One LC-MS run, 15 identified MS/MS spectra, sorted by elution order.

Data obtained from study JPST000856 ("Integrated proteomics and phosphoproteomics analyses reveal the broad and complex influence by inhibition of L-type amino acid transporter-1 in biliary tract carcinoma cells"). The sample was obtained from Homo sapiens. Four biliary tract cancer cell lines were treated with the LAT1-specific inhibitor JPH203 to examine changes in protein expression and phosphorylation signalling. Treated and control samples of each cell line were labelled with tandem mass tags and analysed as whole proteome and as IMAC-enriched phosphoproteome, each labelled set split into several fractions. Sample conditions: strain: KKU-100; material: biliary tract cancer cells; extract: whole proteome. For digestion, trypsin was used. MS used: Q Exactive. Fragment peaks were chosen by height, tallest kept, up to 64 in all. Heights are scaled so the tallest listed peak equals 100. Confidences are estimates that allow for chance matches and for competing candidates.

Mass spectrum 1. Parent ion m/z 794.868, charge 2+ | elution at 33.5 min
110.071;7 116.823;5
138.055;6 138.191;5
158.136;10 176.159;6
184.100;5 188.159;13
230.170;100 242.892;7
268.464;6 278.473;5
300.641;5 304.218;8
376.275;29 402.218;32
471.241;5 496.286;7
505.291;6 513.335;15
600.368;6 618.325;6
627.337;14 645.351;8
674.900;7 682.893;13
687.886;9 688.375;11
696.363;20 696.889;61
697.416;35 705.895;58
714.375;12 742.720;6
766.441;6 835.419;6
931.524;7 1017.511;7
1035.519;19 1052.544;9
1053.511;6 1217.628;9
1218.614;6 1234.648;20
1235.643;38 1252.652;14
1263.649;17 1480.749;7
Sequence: (tmt)-GDS(ph)RS(ph)PSHK(tmt), probability 0.98
Theoretical neutral mass: 1587.7213 Da
Matched peaks:
imm(H): 110.071
intact tag: 230.170
y1: 376.275
b2: 402.218
b3-H3PO4: 471.241
y2: 513.335
y3: 600.368
b4-H3PO4: 627.337
y4: 697.416
y5-H3PO4: 766.441

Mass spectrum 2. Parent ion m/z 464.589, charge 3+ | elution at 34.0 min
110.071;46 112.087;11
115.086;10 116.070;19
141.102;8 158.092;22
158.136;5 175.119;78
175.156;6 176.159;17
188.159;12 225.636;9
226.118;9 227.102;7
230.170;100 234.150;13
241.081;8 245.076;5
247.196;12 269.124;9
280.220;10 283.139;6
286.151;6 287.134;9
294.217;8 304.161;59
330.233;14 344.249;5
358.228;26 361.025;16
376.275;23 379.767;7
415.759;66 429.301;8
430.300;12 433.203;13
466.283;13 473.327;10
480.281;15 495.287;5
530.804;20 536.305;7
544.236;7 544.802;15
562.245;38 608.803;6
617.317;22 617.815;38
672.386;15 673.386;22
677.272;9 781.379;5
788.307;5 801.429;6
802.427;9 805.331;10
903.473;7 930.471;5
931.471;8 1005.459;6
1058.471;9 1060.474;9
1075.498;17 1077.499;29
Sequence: (tmt)-K(tmt)QDEEER, probability 0.99
Theoretical neutral mass: 1390.7458 Da
Matched peaks:
imm(R-NH3): 112.087
y1-NH3: 158.092
y1: 175.119
intact tag: 230.170
y2-H2O: 286.151
y2-NH3: 287.134
b1++: 294.217
y2: 304.161
b3++: 415.759
y3: 433.203
b4++: 480.281
y4-H2O: 544.236
b5++: 544.802
y4: 562.245
y5: 677.272
y6-NH3: 788.307
y6: 805.331

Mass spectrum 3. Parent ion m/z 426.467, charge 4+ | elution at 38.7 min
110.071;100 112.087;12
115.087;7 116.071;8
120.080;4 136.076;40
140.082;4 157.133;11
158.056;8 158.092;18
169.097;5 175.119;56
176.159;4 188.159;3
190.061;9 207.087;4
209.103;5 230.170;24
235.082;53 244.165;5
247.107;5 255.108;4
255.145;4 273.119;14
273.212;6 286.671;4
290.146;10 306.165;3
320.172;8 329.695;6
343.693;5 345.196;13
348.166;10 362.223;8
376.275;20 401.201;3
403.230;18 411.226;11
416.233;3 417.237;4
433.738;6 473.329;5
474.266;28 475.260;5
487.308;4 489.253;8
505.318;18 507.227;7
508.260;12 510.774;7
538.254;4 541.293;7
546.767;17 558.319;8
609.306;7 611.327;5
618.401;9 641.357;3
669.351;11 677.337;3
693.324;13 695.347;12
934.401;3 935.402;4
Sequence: (tmt)-DRGQYQDHAIDR, probability 0.99
Theoretical neutral mass: 1701.8386 Da
Matched peaks:
imm(H): 110.071
imm(R-NH3): 112.087
imm(Y): 136.076
y1-NH3: 158.092
y1: 175.119
internal HA: 209.103
intact tag: 230.170
y2-NH3: 273.119
y2: 290.146
y5++: 306.165
b4++: 343.693
b1: 345.196
y3: 403.230
y4: 474.266
b6++: 489.253
b7-NH3++: 538.254
b3-NH3: 541.293
b7++: 546.767
b3: 558.319
y5: 611.327
b4-NH3: 669.351

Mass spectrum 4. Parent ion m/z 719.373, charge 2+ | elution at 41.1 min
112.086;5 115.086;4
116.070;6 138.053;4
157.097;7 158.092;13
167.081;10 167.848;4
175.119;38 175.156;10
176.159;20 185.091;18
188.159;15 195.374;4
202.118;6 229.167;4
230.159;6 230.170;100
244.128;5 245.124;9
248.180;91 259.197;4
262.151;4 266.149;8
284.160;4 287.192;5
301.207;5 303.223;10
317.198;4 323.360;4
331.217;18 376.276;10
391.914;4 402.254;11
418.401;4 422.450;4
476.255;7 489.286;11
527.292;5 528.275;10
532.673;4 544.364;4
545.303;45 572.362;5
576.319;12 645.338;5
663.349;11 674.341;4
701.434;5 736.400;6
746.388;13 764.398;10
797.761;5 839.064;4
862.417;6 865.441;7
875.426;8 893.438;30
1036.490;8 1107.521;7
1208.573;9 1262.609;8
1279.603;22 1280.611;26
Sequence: (tmt)-TASSSTEPSVSR, probability 0.99
Theoretical neutral mass: 1436.7310 Da
Matched peaks:
imm(R-NH3): 112.086
y1-NH3: 158.092
y1: 175.119
intact tag: 230.170
y2-NH3: 245.124
y2: 262.151
internal PSV-H2O: 266.149
internal PSV: 284.160
a1: 303.223
b1: 331.217
b2: 402.254
b3: 489.286
y5-H2O: 527.292
y5-NH3: 528.275
y5: 545.303
b4: 576.319
b5-H2O: 645.338
b5: 663.349
y6: 674.341
a6: 736.400
b6-H2O: 746.388
b6: 764.398
y8: 862.417
a7: 865.441
b7-H2O: 875.426
b7: 893.438
y10: 1036.490
y11: 1107.521

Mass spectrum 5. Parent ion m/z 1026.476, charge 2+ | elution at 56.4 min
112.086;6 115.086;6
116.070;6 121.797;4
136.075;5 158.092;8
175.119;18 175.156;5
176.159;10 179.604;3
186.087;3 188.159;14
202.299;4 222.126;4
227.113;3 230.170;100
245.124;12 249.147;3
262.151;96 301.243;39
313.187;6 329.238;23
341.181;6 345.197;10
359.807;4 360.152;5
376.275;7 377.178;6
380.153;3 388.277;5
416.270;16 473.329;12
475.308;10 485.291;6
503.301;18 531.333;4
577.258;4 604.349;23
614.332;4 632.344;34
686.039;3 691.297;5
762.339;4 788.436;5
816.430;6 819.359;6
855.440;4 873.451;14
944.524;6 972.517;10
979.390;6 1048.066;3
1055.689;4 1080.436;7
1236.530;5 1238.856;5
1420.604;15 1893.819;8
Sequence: (tmt)-VSSEPSGVTC(cam)GAGGAEDSR, probability 0.99
Theoretical neutral mass: 2050.9429 Da
Matched peaks:
imm(R-NH3): 112.086
y1-NH3: 158.092
y1: 175.119
internal GAG: 186.087
intact tag: 230.170
y2-NH3: 245.124
y2: 262.151
a1: 301.243
b1: 329.238
internal PSGV: 341.181
y3-NH3: 360.152
y3: 377.178
a2: 388.277
b2: 416.270
a3: 475.308
b3-H2O: 485.291
b3: 503.301
y5: 577.258
a4: 604.349
b4-H2O: 614.332
b4: 632.344
y7: 691.297
y8: 762.339
a6: 788.436
b6: 816.430
y9: 819.359
b7-H2O: 855.440
b7: 873.451
a8: 944.524
b8: 972.517
y10: 979.390
y11: 1080.436
y13: 1236.530
y15: 1420.604

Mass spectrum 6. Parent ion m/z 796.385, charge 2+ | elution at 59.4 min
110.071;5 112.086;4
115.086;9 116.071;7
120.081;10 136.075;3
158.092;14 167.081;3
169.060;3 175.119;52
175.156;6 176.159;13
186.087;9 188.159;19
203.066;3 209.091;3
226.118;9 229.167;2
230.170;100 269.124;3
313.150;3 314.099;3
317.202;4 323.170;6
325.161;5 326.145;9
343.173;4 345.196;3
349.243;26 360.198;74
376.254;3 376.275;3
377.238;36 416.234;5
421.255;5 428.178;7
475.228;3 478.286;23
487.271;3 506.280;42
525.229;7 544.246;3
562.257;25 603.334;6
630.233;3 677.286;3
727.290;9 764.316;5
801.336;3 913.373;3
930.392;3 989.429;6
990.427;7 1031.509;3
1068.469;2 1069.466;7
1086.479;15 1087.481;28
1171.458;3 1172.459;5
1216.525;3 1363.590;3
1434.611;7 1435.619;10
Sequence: (tmt)-FEPPQSDSDGQR, probability 0.99
Theoretical neutral mass: 1590.7477 Da
Matched peaks:
imm(R-NH3): 112.086
imm(F): 120.081
y1-NH3: 158.092
y1: 175.119
internal GQ: 186.087
internal SD: 203.066
internal PQ: 226.118
intact tag: 230.170
internal PQS: 313.150
internal PPQ: 323.170
y3-NH3: 343.173
a1: 349.243
y3: 360.198
b1: 377.238
internal PQSD: 428.178
y4: 475.228
a2: 478.286
b2: 506.280
internal PPQSD: 525.229
y5-H2O: 544.246
y5: 562.257
b3: 603.334
internal PQSDSD: 630.233
y6: 677.286
y7: 764.316
y9: 989.429
y10-H2O: 1068.469
y10: 1086.479

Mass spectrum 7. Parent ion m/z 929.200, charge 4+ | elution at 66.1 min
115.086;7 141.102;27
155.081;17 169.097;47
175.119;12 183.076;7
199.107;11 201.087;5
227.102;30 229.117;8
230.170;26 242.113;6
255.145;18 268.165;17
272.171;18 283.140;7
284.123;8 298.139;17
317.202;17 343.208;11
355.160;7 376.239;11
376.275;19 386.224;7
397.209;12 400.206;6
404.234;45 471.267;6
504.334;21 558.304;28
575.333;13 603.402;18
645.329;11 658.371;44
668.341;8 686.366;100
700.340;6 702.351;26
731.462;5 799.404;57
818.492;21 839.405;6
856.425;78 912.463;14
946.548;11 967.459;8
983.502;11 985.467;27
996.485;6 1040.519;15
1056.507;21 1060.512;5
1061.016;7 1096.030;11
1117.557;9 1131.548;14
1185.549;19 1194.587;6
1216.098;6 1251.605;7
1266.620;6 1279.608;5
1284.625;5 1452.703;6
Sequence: (tmt)-SSPGQPEAGPEGAQERPSQAAPAVEAEGPGSSQAPR, probability 0.90
Theoretical neutral mass: 3712.7880 Da
Matched peaks:
internal AP-CO: 141.102
internal PG: 155.081
internal AP: 169.097
y1: 175.119
internal EA-H2O: 183.076
internal PE-CO: 199.107
internal EA: 201.087
internal PE: 227.102
internal VE: 229.117
intact tag: 230.170
internal SPG: 242.113
y2-NH3: 255.145
internal PAV: 268.165
y2: 272.171
internal PGQ: 283.140
internal GPE: 284.123
internal PEA: 298.139
b1: 317.202
y3: 343.208
internal QPE: 355.160
a2: 376.239
b2-H2O: 386.224
internal PAVE: 397.209
y8++: 400.206
b2: 404.234
y4: 471.267
b4: 558.304
y6: 645.329
a5: 658.371
b5: 686.366
y7: 702.351
y8: 799.404
y9-NH3: 839.405
y9: 856.425
b7: 912.463
y10-H2O: 967.459
b8: 983.502
y10: 985.467
b18++: 996.485
b9: 1040.519
y11: 1056.507
b19++: 1060.512
b19++ isotope: 1061.016
b20++: 1096.030
b21++: 1131.548
y12: 1185.549
b11: 1266.620
y13: 1284.625
y15: 1452.703

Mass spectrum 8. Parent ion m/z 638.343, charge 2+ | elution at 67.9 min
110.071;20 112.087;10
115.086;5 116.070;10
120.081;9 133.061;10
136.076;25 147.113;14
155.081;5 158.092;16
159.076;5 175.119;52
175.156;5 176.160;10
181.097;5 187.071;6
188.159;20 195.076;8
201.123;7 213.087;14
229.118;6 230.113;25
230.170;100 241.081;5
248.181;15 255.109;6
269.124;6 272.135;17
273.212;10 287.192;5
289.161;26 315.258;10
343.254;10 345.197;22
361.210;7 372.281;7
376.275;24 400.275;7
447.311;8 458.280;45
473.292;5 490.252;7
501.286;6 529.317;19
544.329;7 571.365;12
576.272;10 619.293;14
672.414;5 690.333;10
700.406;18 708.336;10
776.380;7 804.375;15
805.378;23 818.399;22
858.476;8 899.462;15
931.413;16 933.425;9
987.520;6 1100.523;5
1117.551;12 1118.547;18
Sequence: (tmt)-IDLETGENR, probability 0.99
Theoretical neutral mass: 1274.6669 Da
Matched peaks:
imm(R-NH3): 112.087
y1-NH3: 158.092
y1: 175.119
intact tag: 230.170
y2-NH3: 272.135
y2: 289.161
a1: 315.258
b1: 343.254
b2: 458.280
b3: 571.365
y5: 576.272
a4: 672.414
b4: 700.406
y7: 818.399
b6: 858.476
y8: 933.425
b7: 987.520

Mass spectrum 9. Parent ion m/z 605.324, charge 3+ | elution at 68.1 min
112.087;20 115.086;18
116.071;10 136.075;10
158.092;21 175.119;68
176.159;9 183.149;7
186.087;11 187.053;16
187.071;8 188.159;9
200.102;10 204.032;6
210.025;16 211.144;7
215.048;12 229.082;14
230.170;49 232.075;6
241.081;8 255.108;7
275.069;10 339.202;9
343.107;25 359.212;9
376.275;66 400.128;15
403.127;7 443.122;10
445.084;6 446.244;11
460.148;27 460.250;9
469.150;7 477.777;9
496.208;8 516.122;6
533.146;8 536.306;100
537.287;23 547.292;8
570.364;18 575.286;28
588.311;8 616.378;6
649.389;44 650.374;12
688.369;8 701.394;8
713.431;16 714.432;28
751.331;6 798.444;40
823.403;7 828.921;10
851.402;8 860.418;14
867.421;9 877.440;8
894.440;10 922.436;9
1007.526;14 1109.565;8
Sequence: (tmt)-ESELGDRPLQVGER, probability 0.99
Theoretical neutral mass: 1812.9533 Da
Matched peaks:
imm(R-NH3): 112.087
y1-NH3: 158.092
y1: 175.119
intact tag: 230.170
internal PLQ: 339.202
b1: 359.212
b2: 446.244
y4: 460.250
y8++: 477.777
a3: 547.292
b3: 575.286
y5: 588.311
b4: 688.369
y6: 701.394
y7: 798.444
b6: 860.418
y10-NH3: 1109.565

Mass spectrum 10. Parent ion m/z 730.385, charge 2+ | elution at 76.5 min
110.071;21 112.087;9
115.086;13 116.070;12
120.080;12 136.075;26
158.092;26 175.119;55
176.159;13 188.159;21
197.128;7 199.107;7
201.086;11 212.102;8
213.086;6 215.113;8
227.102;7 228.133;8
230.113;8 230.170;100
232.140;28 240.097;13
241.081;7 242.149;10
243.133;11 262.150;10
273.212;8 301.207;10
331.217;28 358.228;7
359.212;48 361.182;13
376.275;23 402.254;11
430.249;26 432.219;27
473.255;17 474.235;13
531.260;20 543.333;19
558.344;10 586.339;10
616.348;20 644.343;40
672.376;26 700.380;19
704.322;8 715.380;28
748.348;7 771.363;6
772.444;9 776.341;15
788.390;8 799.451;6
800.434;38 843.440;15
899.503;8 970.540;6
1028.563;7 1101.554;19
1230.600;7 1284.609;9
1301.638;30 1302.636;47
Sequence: (tmt)-EALEQVAEEGR, probability 0.99
Theoretical neutral mass: 1458.7517 Da
Matched peaks:
imm(R-NH3): 112.087
y1-NH3: 158.092
y1: 175.119
y2-NH3: 215.113
intact tag: 230.170
y2: 232.140
a1: 331.217
b1: 359.212
y3: 361.182
a2: 402.254
b2: 430.249
b3: 543.333
b4: 672.376
y7-NH3: 771.363
a5: 772.444
y7: 788.390
b5: 800.434
b6: 899.503
b7: 970.540
y10: 1101.554

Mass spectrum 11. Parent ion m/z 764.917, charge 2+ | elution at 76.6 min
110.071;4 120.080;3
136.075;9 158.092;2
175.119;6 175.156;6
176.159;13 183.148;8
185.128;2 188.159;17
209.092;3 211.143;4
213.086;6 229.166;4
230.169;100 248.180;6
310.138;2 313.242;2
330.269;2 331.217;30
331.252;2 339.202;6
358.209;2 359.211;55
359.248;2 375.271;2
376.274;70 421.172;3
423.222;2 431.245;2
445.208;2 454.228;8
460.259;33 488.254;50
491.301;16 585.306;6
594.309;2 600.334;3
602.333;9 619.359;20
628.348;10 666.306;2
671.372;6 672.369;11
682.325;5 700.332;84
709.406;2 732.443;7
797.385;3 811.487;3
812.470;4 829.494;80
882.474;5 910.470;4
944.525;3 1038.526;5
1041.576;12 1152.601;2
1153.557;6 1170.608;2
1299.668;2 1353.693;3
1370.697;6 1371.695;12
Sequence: (tmt)-EEPDPLQDK(tmt), probability 0.99
Theoretical neutral mass: 1527.8186 Da
Matched peaks:
internal PL-CO: 183.148
internal PL: 211.143
internal PD: 213.086
intact tag: 230.169
internal PDP: 310.138
a1: 331.217
internal PLQ: 339.202
y4-NH3++: 358.209
b1: 359.211
y1-NH3: 359.248
y1: 376.274
internal PDPL: 423.222
internal DPLQ: 454.228
a2: 460.259
b2: 488.254
y2: 491.301
b3: 585.306
y3-NH3: 602.333
y3: 619.359
internal PDPLQD: 666.306
b4-H2O: 682.325
b4: 700.332
y4: 732.443
b5: 797.385
y5-H2O: 811.487
y5-NH3: 812.470
y5: 829.494
a6: 882.474
b6: 910.470
y6: 944.525
b7: 1038.526
y7: 1041.576
y8-H2O: 1152.601
b8: 1153.557
y8: 1170.608

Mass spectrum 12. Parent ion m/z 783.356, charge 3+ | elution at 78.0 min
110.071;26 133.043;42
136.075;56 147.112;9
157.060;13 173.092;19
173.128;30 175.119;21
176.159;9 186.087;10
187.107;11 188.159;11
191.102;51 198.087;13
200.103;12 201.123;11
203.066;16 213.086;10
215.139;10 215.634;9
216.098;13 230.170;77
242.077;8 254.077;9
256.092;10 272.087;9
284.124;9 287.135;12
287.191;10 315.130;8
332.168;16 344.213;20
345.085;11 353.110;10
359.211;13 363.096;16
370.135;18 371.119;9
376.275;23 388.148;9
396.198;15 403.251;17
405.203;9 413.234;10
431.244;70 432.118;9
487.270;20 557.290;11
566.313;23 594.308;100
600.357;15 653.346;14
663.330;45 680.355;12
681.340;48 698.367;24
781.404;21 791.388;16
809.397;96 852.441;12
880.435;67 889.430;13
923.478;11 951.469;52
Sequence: (tmt)-GGSYSQAAC(cam)SDSAQGSDVSLTA, probability 0.90
Theoretical neutral mass: 2347.0437 Da
Matched peaks:
imm(C(cam)): 133.043
imm(Y): 136.075
y2-H2O: 173.092
internal SL-CO: 173.128
internal QG: 186.087
internal VS: 187.107
y2: 191.102
internal SQ-H2O: 198.087
internal QA: 200.103
internal SL: 201.123
internal SD: 203.066
internal LT: 215.139
internal SQ: 216.098
intact tag: 230.170
internal SQA: 287.135
b1: 287.191
b2: 344.213
internal C(cam)SD-H2O: 345.085
internal C(cam)SD: 363.096
internal QGSD: 388.148
a3: 403.251
b3-H2O: 413.234
b3: 431.244
a4: 566.313
b4: 594.308
a5: 653.346
b5-H2O: 663.330
b5: 681.340
a6: 781.404
b6-H2O: 791.388
b6: 809.397
a7: 852.441
b7: 880.435
a8: 923.478
b8: 951.469

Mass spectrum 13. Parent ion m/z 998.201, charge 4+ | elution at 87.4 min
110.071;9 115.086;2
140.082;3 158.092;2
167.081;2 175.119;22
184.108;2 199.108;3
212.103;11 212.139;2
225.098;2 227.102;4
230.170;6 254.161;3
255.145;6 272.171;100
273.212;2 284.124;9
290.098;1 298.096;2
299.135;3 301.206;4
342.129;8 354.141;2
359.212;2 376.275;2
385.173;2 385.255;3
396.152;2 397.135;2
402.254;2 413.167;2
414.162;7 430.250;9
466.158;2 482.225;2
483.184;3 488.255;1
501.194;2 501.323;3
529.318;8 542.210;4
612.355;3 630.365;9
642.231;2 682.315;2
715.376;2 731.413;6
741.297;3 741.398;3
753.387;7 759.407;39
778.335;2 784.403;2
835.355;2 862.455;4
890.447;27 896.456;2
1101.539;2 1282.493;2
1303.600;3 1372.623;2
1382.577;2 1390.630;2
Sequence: (tmt)-AEVTEMPNSDSLPEDAEVHC(cam)DSAAVSHEPTPADPR, probability 0.90
Theoretical neutral mass: 3988.7894 Da
Matched peaks:
imm(H): 110.071
y1-NH3: 158.092
y1: 175.119
internal PN-CO: 184.108
internal PT: 199.108
internal PN: 212.103
internal SH: 225.098
internal PE: 227.102
intact tag: 230.170
y2-H2O: 254.161
y2-NH3: 255.145
y2: 272.171
a1: 273.212
internal PAD: 284.124
internal SDS: 290.098
internal HC(cam): 298.096
internal PNS: 299.135
b1: 301.206
internal PED: 342.129
internal SHE: 354.141
internal TPAD: 385.173
a2: 402.254
internal PEDA: 413.167
internal PNSD: 414.162
b2: 430.250
internal PTPAD: 482.225
internal PNSDS: 501.194
a3: 501.323
b3: 529.318
internal PEDAE: 542.210
b4-H2O: 612.355
b4: 630.365
a5: 731.413
b5-H2O: 741.398
y7: 753.387
b5: 759.407
a6: 862.455
b6: 890.447
b8: 1101.539
b10: 1303.600
b11-H2O: 1372.623
b11: 1390.630

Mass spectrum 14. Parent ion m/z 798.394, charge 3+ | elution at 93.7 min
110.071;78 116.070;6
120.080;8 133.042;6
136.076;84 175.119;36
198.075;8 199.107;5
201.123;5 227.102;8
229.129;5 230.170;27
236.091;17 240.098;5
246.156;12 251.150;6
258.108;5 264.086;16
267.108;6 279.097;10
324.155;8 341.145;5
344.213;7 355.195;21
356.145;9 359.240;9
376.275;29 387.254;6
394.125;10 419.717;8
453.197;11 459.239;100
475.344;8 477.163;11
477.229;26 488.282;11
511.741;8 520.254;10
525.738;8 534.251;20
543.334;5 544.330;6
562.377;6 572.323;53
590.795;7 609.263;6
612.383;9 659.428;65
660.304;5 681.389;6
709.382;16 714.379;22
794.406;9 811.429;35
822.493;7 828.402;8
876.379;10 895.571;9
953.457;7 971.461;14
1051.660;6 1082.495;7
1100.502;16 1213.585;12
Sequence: (tmt)-NDIHEDNLLEC(cam)PPEELAR, probability 0.99
Theoretical neutral mass: 2392.1532 Da
Matched peaks:
imm(H): 110.071
imm(C(cam)): 133.042
y1: 175.119
internal PE-CO: 199.107
internal PE: 227.102
y2-NH3: 229.129
intact tag: 230.170
y2: 246.156
internal IH: 251.150
internal HE: 267.108
internal PPE: 324.155
b1: 344.213
b4++: 355.195
internal PEE: 356.145
y3: 359.240
b5++: 419.717
internal PPEE: 453.197
b2: 459.239
b6++: 477.229
y4: 488.282
b7-NH3++: 525.738
b7++: 534.251
a3: 544.330
b3: 572.323
b8++: 590.795
a4: 681.389
b4: 709.382
y6: 714.379
y7-NH3: 794.406
y7: 811.429
b6: 953.457
y8: 971.461
y9-H2O: 1082.495
y9: 1100.502
y10: 1213.585

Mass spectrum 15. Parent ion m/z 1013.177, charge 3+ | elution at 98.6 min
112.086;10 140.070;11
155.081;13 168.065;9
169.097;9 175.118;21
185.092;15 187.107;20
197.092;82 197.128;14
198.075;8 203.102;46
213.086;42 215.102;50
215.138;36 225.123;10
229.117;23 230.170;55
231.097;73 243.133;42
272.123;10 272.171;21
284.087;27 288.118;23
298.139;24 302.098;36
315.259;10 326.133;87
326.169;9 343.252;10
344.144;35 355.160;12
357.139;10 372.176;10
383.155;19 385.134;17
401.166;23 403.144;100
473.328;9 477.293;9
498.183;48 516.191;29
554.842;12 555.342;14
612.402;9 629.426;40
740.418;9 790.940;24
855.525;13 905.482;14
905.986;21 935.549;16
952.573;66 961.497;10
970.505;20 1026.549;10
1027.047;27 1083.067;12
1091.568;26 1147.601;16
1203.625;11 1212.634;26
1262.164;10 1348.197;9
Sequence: (ac)-ATEGDVELELETETSGPERPPEK(tmt)PR, probability 0.99
Theoretical neutral mass: 3036.5090 Da
Matched peaks:
imm(R-NH3): 112.086
internal GP: 155.081
y1: 175.118
a2: 187.107
b2-H2O: 197.092
internal TE-CO: 203.102
internal TE-H2O: 213.086
b2: 215.102
internal EL-CO: 215.138
internal EL-H2O: 225.123
internal VE: 229.117
intact tag: 230.170
internal TE: 231.097
internal EL: 243.133
internal GDV: 272.123
y2: 272.171
internal EGD-H2O: 284.087
internal TEG: 288.118
internal EGD: 302.098
b3-H2O: 326.133
b3: 344.144
internal ELE: 372.176
b4-H2O: 383.155
b4: 401.166
internal TEGD: 403.144
b5-H2O: 498.183
b5: 516.191
y7++: 554.842
y7++ isotope: 555.342
y3-NH3: 612.402
y3: 629.426
y5: 855.525
y14++: 905.482
y14++ isotope: 905.986
y6-NH3: 935.549
y6: 952.573
y15-NH3++: 961.497
y16++: 1026.549
y18++: 1147.601
y19-NH3++: 1203.625